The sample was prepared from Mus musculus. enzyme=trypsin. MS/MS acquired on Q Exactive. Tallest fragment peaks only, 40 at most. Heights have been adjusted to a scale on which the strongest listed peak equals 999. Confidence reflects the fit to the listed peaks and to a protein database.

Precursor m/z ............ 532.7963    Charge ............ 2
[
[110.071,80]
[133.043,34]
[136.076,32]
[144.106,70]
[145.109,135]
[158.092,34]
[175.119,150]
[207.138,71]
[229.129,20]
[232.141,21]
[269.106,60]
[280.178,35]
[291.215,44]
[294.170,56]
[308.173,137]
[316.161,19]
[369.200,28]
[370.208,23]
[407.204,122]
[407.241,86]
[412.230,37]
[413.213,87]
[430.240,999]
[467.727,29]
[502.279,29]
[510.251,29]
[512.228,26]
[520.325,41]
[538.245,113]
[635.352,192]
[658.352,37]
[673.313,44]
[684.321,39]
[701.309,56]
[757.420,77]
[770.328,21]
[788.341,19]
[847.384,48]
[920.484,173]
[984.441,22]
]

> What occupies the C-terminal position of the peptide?
Arginine (R).

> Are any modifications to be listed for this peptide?
Yes, report an iTRAQ 4-plex tag on the N-terminus.

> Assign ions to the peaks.
| m/z | ion |
|---|---|
| 175.119 | y1 |
| 430.240 | y4 |
| 658.352 | y6 |
| 757.420 | y7 |
| 308.173 | b1 |
| 407.241 | b2 |
| 520.325 | b3 |
| 635.352 | b4 |
| 158.092 | y1-NH3 |
| 229.129 | y2-NH3 |
| 316.161 | y3-NH3 |
| 412.230 | y4-H2O |
| 413.213 | y4-NH3 |
| 370.208 | y7-H2O(2+) |
| 280.178 | a1 |
| 136.076 | Imm-Y |
| 145.109 | intact tag |

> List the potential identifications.
[iTRAQ4plex]-YVLDPSAR (99%)